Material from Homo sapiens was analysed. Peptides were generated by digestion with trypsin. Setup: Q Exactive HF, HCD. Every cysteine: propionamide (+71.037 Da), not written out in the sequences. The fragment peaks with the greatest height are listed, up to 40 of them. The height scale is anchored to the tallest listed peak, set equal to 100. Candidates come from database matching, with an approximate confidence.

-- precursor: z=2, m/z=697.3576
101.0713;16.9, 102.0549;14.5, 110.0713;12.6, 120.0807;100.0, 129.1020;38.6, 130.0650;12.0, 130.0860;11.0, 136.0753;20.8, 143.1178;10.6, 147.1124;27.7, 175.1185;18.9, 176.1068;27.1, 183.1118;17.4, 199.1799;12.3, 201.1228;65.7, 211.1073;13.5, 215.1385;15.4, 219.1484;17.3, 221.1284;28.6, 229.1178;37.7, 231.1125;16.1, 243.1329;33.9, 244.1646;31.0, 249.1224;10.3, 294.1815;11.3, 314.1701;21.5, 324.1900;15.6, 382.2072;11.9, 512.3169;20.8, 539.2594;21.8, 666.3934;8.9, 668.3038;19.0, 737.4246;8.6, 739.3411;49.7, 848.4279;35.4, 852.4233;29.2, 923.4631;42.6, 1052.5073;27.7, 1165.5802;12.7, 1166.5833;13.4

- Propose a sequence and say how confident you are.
  EVIEAIAECAFK, probability 99%

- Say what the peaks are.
  102.0549 a1, 120.0807 immonium F, 129.1020 y1-H2O, 130.0860 y1-NH3, 147.1124 y1, 201.1228 a2, 211.1073 b2-H2O, 215.1385 internal IE-CO, 229.1178 b2, 243.1329 internal IE, 294.1815 y2, 314.1701 internal IEA, 324.1900 b3-H2O, 539.2594 y4, 668.3038 y5, 739.3411 y6, 852.4233 y7, 923.4631 y8, 1052.5073 y9, 1165.5802 y10, 1166.5833 y10 M+1